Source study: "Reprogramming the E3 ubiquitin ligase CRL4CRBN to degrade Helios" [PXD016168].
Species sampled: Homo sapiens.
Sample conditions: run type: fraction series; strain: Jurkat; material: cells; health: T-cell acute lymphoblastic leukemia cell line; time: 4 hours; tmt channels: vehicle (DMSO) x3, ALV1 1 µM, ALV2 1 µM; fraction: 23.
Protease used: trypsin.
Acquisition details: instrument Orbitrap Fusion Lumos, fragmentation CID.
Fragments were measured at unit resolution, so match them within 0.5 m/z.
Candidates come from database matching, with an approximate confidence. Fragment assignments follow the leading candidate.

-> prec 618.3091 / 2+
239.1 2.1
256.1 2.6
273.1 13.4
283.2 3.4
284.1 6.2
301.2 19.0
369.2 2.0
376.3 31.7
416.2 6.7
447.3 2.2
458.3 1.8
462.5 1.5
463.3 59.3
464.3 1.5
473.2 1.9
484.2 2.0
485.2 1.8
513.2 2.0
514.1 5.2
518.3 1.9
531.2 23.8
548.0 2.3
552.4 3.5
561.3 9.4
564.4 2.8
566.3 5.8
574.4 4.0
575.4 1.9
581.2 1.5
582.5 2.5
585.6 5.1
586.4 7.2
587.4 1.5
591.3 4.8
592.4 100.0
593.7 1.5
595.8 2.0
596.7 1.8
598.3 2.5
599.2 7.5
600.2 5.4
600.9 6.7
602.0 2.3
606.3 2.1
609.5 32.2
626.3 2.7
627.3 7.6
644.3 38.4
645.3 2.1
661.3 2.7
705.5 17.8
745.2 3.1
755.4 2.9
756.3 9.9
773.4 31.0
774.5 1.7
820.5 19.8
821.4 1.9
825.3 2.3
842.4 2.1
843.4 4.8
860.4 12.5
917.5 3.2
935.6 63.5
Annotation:
| m/z | ion |
|---|---|
| 592.4 | y3+ |
| 935.6 | y6+ |
| 463.3 | y2+ |
| 644.3 | b5+ |
| 609.5 | prec-H2O++ |
| 376.3 | y1+ |
| 773.4 | b6+ |
| 531.2 | b4+ |
| 820.5 | y5+ |
| 301.2 | b2+ |
| 705.5 | y4+ |
| 273.1 | a2+ |
| 860.4 | b7+ |
| 756.3 | b6-NH3+ |
| 561.3 | y7++ |
| 627.3 | b5-NH3+ |
| 416.2 | b3+ |
| 284.1 | b2-NH3+ |
| 514.1 | b4-NH3+ |
| 843.4 | b7-NH3+ |
| 574.4 | y3-H2O+ |
| 283.2 | b2-H2O+ |
| 917.5 | y6-H2O+ |
| 755.4 | b6-H2O+ |
| 626.3 | b5-H2O+ |
| 645.3 | b5+ isotope |
| 842.4 | b7-H2O+ |
| 513.2 | b4-H2O+ |
| 821.4 | y5+ isotope |
| 774.5 | b6+ isotope |
| 464.3 | y2+ isotope |
Candidates:
- NWDDIESK(tmt) (99%)
Mods: a TMT 6/10/11-plex tag on K8
Chemical formula: C51[13C]4H83N12[15N]O19
Monoisotopic mass: 1234.6033 Da
Mass error: +0.3 ppm
Bonds covered: 7 of 7
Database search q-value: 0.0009
Observed mass: 1234.604 Da
Residues whose order the peaks leave open: none